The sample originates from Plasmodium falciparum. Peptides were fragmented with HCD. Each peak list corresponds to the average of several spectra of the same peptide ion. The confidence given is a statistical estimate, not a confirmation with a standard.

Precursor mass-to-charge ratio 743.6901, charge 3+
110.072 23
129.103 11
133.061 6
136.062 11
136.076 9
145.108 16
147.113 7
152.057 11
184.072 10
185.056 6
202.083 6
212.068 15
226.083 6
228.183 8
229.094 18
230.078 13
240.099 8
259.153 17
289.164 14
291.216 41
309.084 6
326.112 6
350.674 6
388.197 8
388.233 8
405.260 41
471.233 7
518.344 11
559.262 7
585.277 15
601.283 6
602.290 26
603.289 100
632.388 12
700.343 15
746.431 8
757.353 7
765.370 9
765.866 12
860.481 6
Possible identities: {"(itraq4)-NETNPPPC(cam)SNNNNNINK(itraq4)": 0.99}
Mods: an iTRAQ 4-plex tag on the N-terminus, carbamidomethylation on C8 and an iTRAQ 4-plex tag on K17
Elemental formula: C84[13C]6H145N29[15N]2O33S
Calculated monoisotopic mass: 2228.0484 Da
Intensity explained: 63%
Bonds covered: 10 of 16
Stretches of unproven order: T3-N4, P6-N11
Assigned peaks: 291.216 y1 | 405.260 y2 | 518.344 y3 | 632.388 y4 | 746.431 y5 | 860.481 y6 | 765.370 y12++ | 259.153 b1 | 388.197 b2 | 603.289 b4 | 700.343 b5 | 388.233 y2-NH3 | 471.233 b3-H2O | 585.277 b4-H2O | 184.072 int. SN-H2O | 202.083 int. SN | 229.094 int. NN | 145.108 whole tag | 765.866 y12++ isotope